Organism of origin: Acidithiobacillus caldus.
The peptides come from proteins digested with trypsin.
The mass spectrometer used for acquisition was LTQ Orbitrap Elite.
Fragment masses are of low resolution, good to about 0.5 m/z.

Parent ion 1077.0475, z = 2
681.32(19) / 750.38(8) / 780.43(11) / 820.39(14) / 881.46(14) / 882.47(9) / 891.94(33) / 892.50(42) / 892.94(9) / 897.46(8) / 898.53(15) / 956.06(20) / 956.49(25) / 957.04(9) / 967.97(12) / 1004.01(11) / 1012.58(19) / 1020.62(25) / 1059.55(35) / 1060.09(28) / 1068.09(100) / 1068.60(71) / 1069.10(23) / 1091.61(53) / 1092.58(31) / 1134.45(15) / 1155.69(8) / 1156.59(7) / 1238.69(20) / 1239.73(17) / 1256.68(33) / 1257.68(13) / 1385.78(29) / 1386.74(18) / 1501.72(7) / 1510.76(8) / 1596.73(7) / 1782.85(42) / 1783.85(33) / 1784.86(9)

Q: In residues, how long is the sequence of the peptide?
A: A total of 18 residues.

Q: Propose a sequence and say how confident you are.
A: ELKPGQDFFPLTVNYQEK [almost certain]

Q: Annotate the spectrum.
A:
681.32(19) y(5) / 750.38(8) b(7)-H2O / 780.43(11) y(6) / 820.39(14) ? / 881.46(14) y(7) / 882.47(9) y(7) 13C / 891.94(33) y(15)^2 / 892.50(42) ? / 892.94(9) ? / 897.46(8) b(8)-H2O / 898.53(15) b(8)-NH3 / 956.06(20) y(16)^2 / 956.49(25) ? / 957.04(9) ? / 967.97(12) ? / 1004.01(11) ? / 1012.58(19) y(17)^2 / 1020.62(25) ? / 1059.55(35) ? / 1060.09(28) ? / 1068.09(100) p-H2O^2 / 1068.60(71) ? / 1069.10(23) ? / 1091.61(53) y(9) / 1092.58(31) y(9) 13C / 1134.45(15) ? / 1155.69(8) ? / 1156.59(7) ? / 1238.69(20) y(10) / 1239.73(17) y(10) 13C / 1256.68(33) ? / 1257.68(13) ? / 1385.78(29) y(11) / 1386.74(18) y(11) 13C / 1501.72(7) ? / 1510.76(8) ? / 1596.73(7) ? / 1782.85(42) y(15) / 1783.85(33) y(15) 13C / 1784.86(9) ?

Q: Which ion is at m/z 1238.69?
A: m/z: 1238.69 | Ion: y(10) | Description: the last 10 residues (FPLTVNYQEK), charge 1+

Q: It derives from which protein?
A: Polyribonucleotide nucleotidyltransferase (pnp, A0A1E7YJN9), residues 48 to 65.

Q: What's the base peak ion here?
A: m/z 1068.09, ion p-H2O^2, the whole peptide after loss of water.

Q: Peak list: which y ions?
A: y5, y6, y7, y9, y10, y11, y15, y16 and y17.